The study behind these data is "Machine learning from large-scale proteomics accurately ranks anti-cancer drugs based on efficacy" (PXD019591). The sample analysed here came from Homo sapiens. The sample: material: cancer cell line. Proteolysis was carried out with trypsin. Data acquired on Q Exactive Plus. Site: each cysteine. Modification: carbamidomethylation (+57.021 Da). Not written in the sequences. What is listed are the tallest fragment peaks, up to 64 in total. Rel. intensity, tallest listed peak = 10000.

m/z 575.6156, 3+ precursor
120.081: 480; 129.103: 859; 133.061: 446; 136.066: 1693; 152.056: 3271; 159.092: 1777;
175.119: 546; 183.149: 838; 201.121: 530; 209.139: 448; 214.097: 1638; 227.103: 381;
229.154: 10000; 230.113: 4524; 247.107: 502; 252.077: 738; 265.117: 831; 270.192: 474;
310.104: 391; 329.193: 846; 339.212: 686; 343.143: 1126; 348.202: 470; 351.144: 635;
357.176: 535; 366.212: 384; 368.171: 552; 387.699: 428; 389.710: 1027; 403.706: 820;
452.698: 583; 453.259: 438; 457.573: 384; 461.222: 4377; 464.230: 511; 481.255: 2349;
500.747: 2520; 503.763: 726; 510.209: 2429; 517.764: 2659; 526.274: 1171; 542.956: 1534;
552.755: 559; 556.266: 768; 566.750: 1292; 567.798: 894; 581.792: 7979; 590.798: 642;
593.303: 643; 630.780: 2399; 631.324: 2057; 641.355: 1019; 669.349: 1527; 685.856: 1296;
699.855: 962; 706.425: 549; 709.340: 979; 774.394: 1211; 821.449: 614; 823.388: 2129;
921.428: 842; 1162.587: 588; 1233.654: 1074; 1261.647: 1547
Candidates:
- RIS(+79.97)GCLHDIQVHPI [99%]
Elemental formula: C71H118N23O23PS | Monoisotopic mass: 1723.8229 Da | Mass error: +1.2 ppm | Bond coverage: 7 of 13 | From protein: Kinesin-like protein KIF14 (KIF14, Q15058) | Residues: 1198-1211 | Termini: one end was not made by the enzyme | Order not shown by the fragments: R1-I2, S3-H7, P13-I14
Fragment assignments:
120.081: 480 <n/a>; 129.103: 859 <n/a>; 133.061: 446 <n/a>; 136.066: 1693 <n/a>; 152.056: 3271 <n/a>; 159.092: 1777 <n/a>;
175.119: 546 <n/a>; 183.149: 838 <n/a>; 201.121: 530 <n/a>; 209.139: 448 <n/a>; 214.097: 1638 <n/a>; 227.103: 381 <n/a>;
229.154: 10000 <y2>; 230.113: 4524 <n/a>; 247.107: 502 <n/a>; 252.077: 738 <n/a>; 265.117: 831 <n/a>; 270.192: 474 <b2>;
310.104: 391 <n/a>; 329.193: 846 <n/a>; 339.212: 686 <b3-H3PO4>; 343.143: 1126 <n/a>; 348.202: 470 <y3-H2O>; 351.144: 635 <n/a>;
357.176: 535 <int. DIQ>; 366.212: 384 <y3>; 368.171: 552 <n/a>; 387.699: 428 <n/a>; 389.710: 1027 <n/a>; 403.706: 820 <b7-H3PO4²⁺>;
452.698: 583 <b7²⁺>; 453.259: 438 <n/a>; 457.573: 384 <n/a>; 461.222: 4377 <b8-H3PO4²⁺>; 464.230: 511 <n/a>; 481.255: 2349 <n/a>;
500.747: 2520 <n/a>; 503.763: 726 <n/a>; 510.209: 2429 <b8²⁺>; 517.764: 2659 <b9-H3PO4²⁺>; 526.274: 1171 <n/a>; 542.956: 1534 <precursor-H3PO4³⁺>;
552.755: 559 <n/a>; 556.266: 768 <b5-H3PO4>; 566.750: 1292 <b9²⁺>; 567.798: 894 <n/a>; 581.792: 7979 <b10-H3PO4²⁺>; 590.798: 642 <n/a>;
593.303: 643 <n/a>; 630.780: 2399 <b10²⁺>; 631.324: 2057 <b11-H3PO4²⁺>; 641.355: 1019 <n/a>; 669.349: 1527 <b6-H3PO4>; 685.856: 1296 <n/a>;
699.855: 962 <b12-H3PO4²⁺>; 706.425: 549 <y6>; 709.340: 979 <n/a>; 774.394: 1211 <n/a>; 821.449: 614 <y7>; 823.388: 2129 <n/a>;
921.428: 842 <b8-H3PO4>; 1162.587: 588 <b10-H3PO4>; 1233.654: 1074 <n/a>; 1261.647: 1547 <b11-H3PO4>